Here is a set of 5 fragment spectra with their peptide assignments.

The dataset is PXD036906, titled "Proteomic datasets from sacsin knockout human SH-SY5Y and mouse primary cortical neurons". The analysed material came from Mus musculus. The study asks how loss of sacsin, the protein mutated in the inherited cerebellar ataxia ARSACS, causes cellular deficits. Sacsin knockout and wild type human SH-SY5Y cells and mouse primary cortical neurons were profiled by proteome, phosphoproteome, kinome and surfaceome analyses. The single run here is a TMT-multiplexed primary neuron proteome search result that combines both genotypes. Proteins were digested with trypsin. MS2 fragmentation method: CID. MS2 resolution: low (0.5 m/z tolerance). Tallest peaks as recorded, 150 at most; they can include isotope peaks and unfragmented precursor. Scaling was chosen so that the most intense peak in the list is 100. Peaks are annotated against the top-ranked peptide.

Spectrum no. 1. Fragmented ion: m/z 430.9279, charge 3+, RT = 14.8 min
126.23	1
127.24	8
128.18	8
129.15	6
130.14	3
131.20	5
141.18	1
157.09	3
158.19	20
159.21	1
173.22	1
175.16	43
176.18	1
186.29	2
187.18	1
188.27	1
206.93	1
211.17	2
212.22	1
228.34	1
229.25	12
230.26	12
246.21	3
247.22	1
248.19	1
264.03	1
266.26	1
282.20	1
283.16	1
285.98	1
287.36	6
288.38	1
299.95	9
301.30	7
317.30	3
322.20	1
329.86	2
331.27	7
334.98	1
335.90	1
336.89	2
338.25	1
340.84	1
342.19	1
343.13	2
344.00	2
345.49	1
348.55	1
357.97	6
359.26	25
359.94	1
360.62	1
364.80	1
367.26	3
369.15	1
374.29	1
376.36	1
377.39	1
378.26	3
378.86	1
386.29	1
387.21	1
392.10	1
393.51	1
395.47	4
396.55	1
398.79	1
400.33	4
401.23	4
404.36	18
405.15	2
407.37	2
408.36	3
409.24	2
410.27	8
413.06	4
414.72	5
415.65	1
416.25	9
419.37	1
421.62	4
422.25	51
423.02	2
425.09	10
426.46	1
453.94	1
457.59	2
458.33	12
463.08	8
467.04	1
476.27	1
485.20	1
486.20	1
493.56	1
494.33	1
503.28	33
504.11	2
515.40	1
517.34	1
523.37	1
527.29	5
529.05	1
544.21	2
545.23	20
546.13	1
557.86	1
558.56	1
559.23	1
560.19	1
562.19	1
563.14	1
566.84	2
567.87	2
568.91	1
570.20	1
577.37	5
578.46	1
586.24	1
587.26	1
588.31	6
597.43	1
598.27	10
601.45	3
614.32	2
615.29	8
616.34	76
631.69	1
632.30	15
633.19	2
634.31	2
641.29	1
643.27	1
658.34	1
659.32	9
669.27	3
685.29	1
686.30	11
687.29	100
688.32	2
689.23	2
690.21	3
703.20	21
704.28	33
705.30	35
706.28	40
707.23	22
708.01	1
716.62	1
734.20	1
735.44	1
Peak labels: y1-NH3 at 359.26, b1 at 367.26, p-H2O^3 at 425.09, b6^2 at 458.33, y6^2 or y2 at 463.08, y3 at 577.37, y3 isotope at 578.46, b3 at 601.45
Candidates: {"(+229.16)-HPHLNSK(+229.16)": 0.85, "another sequence or form": 0.15}
Protein match: Lysocardiolipin acyltransferase 1 (Lclat1, Q3UN02); Location: 367-373; Order not shown by the fragments: P2-H3, N5-S6

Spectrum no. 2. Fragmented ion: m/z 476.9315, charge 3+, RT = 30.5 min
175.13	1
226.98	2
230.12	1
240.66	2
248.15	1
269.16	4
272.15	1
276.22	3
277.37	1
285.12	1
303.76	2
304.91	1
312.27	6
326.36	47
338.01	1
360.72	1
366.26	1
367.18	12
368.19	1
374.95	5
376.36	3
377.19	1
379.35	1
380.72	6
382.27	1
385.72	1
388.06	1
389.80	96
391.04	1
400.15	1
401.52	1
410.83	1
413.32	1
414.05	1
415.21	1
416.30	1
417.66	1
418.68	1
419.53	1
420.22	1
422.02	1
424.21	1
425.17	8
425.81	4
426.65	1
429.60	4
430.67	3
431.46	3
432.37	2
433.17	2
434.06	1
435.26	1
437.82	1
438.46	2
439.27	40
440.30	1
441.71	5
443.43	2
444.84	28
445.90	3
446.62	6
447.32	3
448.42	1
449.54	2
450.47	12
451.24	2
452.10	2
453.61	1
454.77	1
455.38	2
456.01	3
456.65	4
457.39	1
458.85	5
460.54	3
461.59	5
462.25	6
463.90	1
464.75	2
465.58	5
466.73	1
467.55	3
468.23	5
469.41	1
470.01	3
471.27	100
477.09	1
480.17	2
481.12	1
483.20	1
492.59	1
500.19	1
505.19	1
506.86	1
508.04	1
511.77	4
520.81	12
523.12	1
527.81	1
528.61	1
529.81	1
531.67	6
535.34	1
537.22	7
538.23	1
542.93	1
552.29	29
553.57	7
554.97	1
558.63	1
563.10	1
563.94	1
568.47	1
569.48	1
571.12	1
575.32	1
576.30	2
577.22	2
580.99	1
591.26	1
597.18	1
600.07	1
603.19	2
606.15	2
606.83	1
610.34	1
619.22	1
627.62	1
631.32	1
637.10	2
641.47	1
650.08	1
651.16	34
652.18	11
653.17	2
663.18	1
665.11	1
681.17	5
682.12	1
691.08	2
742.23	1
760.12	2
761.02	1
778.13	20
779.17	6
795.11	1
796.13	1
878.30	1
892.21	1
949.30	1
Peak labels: y2 at 276.22, b4^2 at 326.36, b1 at 367.18, b1 isotope at 368.19, y6^2 at 389.80, b6^2 at 439.27, y7^2 at 446.62, b2-H2O at 462.25, p-H2O^3 at 471.27, b7^2 at 520.81, y9^2 at 531.67, b3 at 537.22, b3 isotope at 538.23, y4 at 552.29, b8^2 at 577.22, b4 at 651.16, b4 isotope at 652.18, y5 at 681.17, y5 isotope at 682.12, y6 at 778.13, y6 isotope at 779.17
Candidates: {"(+229.16)-HIGNPEYLTR": 0.99}
Protein match: Centrosomal protein of 41 kDa (Cep41, Q99NF3); Location: 6-15; Order not shown by the fragments: I2-G3, T9-R10

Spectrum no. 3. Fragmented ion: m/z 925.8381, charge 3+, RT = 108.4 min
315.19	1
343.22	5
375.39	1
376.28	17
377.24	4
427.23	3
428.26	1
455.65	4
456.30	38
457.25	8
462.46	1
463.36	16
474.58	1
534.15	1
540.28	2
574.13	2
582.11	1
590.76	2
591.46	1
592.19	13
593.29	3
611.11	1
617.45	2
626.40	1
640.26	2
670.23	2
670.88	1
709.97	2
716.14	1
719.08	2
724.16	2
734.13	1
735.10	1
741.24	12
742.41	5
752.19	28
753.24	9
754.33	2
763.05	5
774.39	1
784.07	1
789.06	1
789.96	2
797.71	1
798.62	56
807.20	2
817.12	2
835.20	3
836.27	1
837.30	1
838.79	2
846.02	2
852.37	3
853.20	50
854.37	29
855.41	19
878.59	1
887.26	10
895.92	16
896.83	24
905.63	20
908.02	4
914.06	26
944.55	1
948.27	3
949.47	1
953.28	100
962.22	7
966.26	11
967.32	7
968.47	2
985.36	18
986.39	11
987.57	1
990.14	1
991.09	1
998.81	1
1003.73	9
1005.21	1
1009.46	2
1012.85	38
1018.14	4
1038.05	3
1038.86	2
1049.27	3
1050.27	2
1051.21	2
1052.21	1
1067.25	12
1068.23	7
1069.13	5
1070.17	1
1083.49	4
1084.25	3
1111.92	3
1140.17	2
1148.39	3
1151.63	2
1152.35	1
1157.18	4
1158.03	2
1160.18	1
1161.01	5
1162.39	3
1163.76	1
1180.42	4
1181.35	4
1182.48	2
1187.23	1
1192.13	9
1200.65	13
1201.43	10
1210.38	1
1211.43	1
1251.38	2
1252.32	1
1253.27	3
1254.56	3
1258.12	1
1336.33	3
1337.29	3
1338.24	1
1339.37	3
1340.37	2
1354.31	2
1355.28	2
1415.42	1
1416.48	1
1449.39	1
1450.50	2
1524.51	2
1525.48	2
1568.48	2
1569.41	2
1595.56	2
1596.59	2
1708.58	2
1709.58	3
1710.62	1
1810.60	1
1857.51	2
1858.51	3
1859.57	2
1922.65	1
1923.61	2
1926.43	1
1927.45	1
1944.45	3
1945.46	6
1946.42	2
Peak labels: y1 or y4^2 at 376.28, y5^2 at 427.23, b2 at 456.30, b2 isotope at 457.25, y3 at 592.19, y3 isotope at 593.29, b4 at 640.26, b5 at 741.24, b5 isotope at 742.41, y4 at 752.19, y4 isotope at 753.24, b13^2 at 798.62, y5-H2O at 835.20, y5-H2O isotope at 836.27, y5 at 853.20, y5 isotope at 854.37, y14-NH3^2 or y14-H2O^2 at 887.26, y14^2 at 895.92, b15-H2O^2 or b15-NH3^2 at 896.83, b15^2 at 905.63, y6-H2O at 948.27, y6-H2O isotope at 949.47, b16-H2O^2 at 953.28, y6 at 966.26, b7 at 985.36, b7 isotope at 986.39, b17-H2O^2 or b17-NH3^2 at 1003.73, b17^2 at 1012.85, y7-H2O at 1049.27, y7-H2O isotope at 1050.27, y7 at 1067.25, y7 isotope at 1068.23, b18-H2O^2 at 1083.49, y18^2 at 1111.92, y8-H2O at 1162.39, y8 at 1180.42, b20^2 at 1200.65, b13 at 1595.56, b13 isotope at 1596.59
Candidates: {"(+229.16)-IIPSTPFPQEGQALTLTC(+57.02)ESK(+229.16)": 0.99}
Protein match: Cell adhesion molecule 2 (Cadm2, Q8BLQ9); Location: 231-251; Order not shown by the fragments: I1-I2, P6-F7, P8-A13, E19-S20

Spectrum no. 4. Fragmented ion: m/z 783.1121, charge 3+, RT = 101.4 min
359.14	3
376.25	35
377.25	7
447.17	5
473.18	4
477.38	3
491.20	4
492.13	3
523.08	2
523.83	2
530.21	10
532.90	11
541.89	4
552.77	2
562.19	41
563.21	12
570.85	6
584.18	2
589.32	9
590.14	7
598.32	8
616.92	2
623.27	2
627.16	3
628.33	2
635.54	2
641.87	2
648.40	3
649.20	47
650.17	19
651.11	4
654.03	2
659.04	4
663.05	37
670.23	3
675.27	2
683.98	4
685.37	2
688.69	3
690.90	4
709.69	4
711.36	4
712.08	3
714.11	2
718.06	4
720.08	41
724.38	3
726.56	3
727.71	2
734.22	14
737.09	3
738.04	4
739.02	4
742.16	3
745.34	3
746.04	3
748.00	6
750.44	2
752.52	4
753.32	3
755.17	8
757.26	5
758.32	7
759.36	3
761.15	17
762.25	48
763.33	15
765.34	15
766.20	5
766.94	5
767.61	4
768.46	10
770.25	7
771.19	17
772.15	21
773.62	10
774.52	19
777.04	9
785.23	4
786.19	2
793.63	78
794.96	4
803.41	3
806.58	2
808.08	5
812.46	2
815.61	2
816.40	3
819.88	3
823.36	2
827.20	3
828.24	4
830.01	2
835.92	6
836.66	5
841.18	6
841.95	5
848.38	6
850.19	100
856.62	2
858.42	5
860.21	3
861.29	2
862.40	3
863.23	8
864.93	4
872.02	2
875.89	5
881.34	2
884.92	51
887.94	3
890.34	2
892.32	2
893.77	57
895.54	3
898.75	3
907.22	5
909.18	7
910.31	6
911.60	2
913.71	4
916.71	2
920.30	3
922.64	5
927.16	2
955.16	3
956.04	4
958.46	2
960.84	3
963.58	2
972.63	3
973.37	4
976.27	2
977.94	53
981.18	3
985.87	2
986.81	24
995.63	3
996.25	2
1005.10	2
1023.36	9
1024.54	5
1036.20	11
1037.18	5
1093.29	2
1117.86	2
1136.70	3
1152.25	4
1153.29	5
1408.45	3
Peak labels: y1 at 376.25, y1 isotope at 377.25, b8-H2O^2 at 532.90, y2 at 562.19, y2 isotope at 563.21, b9-H2O^2 at 589.32, b9^2 at 598.32, b3 at 627.16, y3 at 649.20, y3 isotope at 650.17, b10^2 at 663.05, b11^2 at 720.08, y4 at 762.25, y4 isotope at 763.33, p-H2O^3 at 777.04, b5 at 785.23, b12^2 at 793.63, b13^2 at 850.19, b14^2 at 893.77, b15^2 at 986.81, y6 at 1023.36, y6 isotope at 1024.54
Candidates: {"(+229.16)-LFHGTPVTIENFLSWK(+229.16)": 0.99}
Protein match: RWD domain-containing protein 1 (Rwdd1, Q9CQK7); Location: 140-155; Order not shown by the fragments: L1-H3, G4-T5, P6-I9

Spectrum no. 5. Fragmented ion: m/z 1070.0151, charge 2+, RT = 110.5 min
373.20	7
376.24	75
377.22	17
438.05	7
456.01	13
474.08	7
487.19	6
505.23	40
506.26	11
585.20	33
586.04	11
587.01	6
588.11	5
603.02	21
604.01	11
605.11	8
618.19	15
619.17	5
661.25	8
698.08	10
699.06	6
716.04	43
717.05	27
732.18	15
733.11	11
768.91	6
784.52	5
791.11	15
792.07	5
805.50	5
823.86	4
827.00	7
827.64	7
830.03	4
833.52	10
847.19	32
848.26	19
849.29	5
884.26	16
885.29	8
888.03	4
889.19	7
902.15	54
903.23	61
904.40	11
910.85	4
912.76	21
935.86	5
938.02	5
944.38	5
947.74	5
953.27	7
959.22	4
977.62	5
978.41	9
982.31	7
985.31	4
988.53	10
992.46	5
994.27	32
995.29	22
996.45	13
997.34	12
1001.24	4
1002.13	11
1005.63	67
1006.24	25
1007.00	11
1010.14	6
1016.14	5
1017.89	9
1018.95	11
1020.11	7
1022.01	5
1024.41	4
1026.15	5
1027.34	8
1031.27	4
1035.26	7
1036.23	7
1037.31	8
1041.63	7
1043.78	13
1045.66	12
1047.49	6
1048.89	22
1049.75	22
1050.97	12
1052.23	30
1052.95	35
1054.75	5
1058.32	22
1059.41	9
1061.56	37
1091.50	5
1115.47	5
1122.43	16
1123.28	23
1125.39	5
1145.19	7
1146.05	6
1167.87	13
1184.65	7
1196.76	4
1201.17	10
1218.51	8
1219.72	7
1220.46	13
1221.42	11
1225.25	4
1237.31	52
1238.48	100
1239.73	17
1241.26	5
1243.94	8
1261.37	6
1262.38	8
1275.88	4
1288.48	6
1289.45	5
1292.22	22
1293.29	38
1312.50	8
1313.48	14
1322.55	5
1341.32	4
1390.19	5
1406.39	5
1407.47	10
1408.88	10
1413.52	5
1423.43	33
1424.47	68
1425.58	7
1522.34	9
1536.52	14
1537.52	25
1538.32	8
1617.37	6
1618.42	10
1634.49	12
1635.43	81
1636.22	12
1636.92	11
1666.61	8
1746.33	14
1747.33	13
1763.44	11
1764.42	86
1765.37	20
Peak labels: b4-H2O at 456.01, b4 at 474.08, y2 at 505.23, y2 isotope at 506.26, b5 at 603.02, y3 at 618.19, b6-H2O at 698.08, b6 at 716.04, y4 at 732.18, y5 at 847.19, y5 isotope at 848.26, b7 at 902.15, y6 at 994.27, y6 isotope at 995.29, y14^2 at 1005.63, y7 at 1122.43, b9 at 1145.19, b9 isotope at 1146.05, y8 at 1237.31, b10 at 1292.22, y9-NH3 at 1406.39, b11 at 1407.47, y9 at 1423.43, y10 at 1536.52, b13-NH3 at 1617.37, b13 at 1634.49, b14 at 1763.44
Candidates: {"(+42.01)-SWGTELWDQFDNLEK(+229.16)": 0.99}
Protein match: Formin-binding protein 1 (Fnbp1, Q80TY0); Location: 2-16; Order not shown by the fragments: W2-T4